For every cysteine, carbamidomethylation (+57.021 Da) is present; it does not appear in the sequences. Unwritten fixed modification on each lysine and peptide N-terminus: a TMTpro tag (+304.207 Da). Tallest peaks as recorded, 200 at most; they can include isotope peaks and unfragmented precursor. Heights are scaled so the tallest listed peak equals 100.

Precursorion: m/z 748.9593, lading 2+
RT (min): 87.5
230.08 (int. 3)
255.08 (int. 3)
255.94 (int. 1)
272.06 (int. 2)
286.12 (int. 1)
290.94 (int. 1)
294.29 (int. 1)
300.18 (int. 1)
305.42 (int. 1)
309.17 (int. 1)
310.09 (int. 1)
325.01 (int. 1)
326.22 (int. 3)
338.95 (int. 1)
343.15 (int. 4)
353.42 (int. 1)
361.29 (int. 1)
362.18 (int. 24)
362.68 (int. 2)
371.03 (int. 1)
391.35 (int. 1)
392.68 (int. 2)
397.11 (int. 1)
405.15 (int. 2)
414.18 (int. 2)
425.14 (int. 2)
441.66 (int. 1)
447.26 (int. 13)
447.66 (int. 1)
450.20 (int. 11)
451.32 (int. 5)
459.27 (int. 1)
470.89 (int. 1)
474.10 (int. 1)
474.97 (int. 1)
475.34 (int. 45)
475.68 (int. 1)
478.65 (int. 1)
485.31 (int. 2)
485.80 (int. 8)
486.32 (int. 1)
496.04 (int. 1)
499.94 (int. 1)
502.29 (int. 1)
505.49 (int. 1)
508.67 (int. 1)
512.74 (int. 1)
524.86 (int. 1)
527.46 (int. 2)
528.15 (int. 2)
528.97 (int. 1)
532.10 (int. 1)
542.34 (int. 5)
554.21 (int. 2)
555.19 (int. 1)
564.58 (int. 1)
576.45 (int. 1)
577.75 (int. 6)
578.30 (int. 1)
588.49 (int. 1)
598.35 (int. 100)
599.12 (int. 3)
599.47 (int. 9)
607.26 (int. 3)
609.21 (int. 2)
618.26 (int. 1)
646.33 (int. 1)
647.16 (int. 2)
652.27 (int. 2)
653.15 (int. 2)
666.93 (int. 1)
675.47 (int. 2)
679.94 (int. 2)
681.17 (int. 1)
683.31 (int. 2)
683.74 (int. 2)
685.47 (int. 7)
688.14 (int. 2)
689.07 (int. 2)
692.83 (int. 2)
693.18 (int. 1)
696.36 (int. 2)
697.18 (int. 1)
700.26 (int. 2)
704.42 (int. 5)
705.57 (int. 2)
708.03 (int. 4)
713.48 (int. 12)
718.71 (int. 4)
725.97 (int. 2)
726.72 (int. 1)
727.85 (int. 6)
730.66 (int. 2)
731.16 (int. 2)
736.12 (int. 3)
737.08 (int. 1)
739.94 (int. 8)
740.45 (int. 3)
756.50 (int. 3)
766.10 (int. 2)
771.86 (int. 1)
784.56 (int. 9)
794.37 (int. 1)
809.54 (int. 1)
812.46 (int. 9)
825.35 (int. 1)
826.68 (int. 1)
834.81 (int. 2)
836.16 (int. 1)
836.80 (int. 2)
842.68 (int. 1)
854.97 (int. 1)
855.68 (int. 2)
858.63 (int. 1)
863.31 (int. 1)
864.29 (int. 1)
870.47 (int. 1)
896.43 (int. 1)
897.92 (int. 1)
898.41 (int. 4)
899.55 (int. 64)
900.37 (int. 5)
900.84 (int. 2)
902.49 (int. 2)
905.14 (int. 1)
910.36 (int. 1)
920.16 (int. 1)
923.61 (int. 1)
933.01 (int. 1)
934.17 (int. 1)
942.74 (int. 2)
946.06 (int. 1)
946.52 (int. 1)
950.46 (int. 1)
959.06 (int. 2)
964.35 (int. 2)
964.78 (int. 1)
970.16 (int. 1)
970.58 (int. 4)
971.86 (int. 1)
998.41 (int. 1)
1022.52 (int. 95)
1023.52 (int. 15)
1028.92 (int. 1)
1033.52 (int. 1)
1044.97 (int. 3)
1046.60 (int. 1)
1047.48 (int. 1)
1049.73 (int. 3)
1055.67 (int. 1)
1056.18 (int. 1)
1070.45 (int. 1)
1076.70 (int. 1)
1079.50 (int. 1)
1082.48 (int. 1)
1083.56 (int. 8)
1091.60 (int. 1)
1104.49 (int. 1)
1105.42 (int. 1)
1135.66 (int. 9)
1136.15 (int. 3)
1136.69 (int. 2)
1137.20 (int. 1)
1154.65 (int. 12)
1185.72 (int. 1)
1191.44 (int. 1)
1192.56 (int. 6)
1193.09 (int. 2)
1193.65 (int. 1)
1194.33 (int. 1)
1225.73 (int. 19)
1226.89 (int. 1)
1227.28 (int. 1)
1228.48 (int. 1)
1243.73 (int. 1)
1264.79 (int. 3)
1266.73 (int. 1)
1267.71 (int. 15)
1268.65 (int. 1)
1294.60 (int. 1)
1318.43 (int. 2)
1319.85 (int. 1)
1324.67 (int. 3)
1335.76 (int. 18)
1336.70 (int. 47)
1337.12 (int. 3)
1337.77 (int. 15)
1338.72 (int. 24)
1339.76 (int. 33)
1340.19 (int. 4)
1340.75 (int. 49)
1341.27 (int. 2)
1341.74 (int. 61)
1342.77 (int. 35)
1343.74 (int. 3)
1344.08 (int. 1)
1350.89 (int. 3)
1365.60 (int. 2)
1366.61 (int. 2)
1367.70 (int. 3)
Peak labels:
255.08 → y2-NH3
272.06 → y2
326.22 → y3-NH3
343.15 → y3
362.18 → b1
414.18 → y4
447.26 → a2
475.34 → b2
598.35 → y6
685.47 → b4
696.36 → y7-NH3
713.48 → y7
739.94 → parent-H2O++
756.50 → a5
784.56 → b5
812.46 → y8
899.55 → b6
900.37 → b6 isotope
970.58 → b7
1022.52 → y10
1023.52 → y10 isotope
1083.56 → b8
1135.66 → y11
1154.65 → b9
1225.73 → b10
1226.89 → b10 isotope
Candidate sequences:
1) GLPLVDAIAAPR (prob. 99%)
Modified residues: only the fixed ones | Monoisotopic mass: 1495.9047 Da | Precursor mass error: -0.4 ppm | Explained intensity: 45% | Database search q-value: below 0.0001 | Order not fixed by the main ion series: P3-L4, P11-R12

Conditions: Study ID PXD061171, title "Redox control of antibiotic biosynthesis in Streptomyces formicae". Organism of origin: Streptomyces formicae. Conditions of this sample: material: whole-cell biomass; medium: SFM agar; time: 5 days growth. Digested with trypsin. Instrument: Orbitrap Eclipse; fragmentation: CID. Low-resolution MS/MS; allow 0.5 m/z on fragment masses.